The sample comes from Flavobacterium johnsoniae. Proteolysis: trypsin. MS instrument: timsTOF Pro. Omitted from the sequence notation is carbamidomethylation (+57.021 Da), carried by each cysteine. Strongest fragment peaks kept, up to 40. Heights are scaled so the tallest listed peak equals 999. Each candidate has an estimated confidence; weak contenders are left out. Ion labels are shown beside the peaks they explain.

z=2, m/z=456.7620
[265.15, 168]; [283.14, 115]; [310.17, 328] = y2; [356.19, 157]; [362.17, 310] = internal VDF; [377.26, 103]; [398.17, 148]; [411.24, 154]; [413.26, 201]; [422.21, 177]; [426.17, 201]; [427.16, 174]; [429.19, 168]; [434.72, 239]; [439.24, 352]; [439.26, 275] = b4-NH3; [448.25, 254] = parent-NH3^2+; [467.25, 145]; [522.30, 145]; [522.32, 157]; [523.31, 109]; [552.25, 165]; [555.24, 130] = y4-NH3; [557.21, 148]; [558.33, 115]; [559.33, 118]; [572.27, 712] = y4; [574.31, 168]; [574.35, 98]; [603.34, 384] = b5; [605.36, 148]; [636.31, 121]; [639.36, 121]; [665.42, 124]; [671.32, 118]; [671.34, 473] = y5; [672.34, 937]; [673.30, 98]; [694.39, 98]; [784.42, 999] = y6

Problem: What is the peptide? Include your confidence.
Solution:
* KIVDFYK (high)

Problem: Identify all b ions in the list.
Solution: b5.

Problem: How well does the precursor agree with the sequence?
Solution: The calculated value is m/z 456.7631, and the resulting error is -2.4 ppm.

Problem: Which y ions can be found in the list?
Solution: y2, y4, y5 and y6.